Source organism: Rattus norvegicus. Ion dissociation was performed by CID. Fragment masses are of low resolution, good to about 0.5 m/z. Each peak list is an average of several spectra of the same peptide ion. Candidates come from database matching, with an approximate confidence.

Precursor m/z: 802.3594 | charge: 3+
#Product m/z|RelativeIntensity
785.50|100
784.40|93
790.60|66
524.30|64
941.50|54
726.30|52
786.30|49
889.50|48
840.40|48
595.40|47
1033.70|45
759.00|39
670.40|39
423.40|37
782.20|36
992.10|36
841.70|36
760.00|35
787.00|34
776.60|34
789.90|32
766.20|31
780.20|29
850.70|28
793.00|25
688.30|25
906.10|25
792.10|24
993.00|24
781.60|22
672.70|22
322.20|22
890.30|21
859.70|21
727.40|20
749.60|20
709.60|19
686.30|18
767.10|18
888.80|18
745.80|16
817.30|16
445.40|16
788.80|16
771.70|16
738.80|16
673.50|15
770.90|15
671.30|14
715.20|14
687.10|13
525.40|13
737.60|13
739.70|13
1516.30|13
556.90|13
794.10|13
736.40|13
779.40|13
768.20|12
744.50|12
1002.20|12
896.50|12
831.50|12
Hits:
- ELC(+57.02)DGLELENEDVYMATTFR 0.99
Mods: carbamidomethylation on C3; Calculated monoisotopic mass: 2404.0563 Da; Matched intensity: 41%; Bond coverage: 11 of 19; Species: Rattus norvegicus; Order not shown by the fragments: E1-C3, D4-L6, E9-D12, F19-R20
Peak annotations:
  524.30 y4
  941.50 b16++
  726.30 y6
  889.50 y7
  840.40 b14++
  595.40 y5
  1033.70 b18-H2O++
  759.00 b13++
  670.40 b6-H2O
  423.40 y3
  992.10 b17++
  688.30 b6
  906.10 b15++
  322.20 y2
  859.70 y14++
  727.40 y6 isotope
  709.60 b12++
  817.30 b7
  445.40 y7++
  738.80 y12++
  671.30 b6-H2O isotope
  525.40 y4 isotope
  1002.20 y17++
  831.50 b14-H2O++